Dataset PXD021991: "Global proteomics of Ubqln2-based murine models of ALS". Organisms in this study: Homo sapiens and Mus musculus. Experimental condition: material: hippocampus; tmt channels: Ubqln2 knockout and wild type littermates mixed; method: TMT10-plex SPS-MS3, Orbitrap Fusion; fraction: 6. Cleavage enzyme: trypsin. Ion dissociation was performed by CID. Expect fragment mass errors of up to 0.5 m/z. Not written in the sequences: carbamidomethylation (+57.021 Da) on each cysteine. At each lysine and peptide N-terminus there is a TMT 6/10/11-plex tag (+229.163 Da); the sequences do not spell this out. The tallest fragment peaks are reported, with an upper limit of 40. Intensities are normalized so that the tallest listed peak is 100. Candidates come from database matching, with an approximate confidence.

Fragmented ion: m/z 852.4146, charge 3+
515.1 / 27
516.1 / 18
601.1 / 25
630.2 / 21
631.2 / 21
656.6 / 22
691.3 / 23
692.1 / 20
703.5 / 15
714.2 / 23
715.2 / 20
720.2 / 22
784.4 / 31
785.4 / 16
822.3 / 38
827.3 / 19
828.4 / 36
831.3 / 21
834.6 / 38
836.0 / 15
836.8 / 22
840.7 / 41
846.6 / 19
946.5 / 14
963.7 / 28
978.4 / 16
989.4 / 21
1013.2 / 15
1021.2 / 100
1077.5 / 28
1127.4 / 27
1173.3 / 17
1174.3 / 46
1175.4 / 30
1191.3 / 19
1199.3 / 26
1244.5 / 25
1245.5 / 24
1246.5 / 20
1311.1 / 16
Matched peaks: 1021.2 [b15²⁺] | 1174.3 [y10] | 1175.4 [y10+i] | 1077.5 [b16²⁺] | 963.7 [b14²⁺] | 1127.4 [b17²⁺] | 515.1 [y4] | 601.1 [b3] | 1244.5 [b8] | 1245.5 [b8+i] | 714.2 [b4] | 691.3 [b9²⁺] | 720.2 [b10²⁺] | 656.6 [y11²⁺] | 989.4 [y8] | 630.2 [y5] | 1191.3 [b18²⁺] | 827.3 [b5] | 846.6 [prec-H2O³⁺]
Peptide call: EIELLCQEHGQEN(deam)DDLVQR
Estimated confidence: 85%
Not ruled out: EIELLCQEHGQ(deam)ENDDLVQR 10%
Localization is not certain.
Modified residues: deamidation on N13
Chemical formula: C103[13C]4H172N29[15N]O40S
Theoretical neutral mass: 2554.2172 Da
Bonds covered: 12 of 18
Observed mass: 2554.222 Da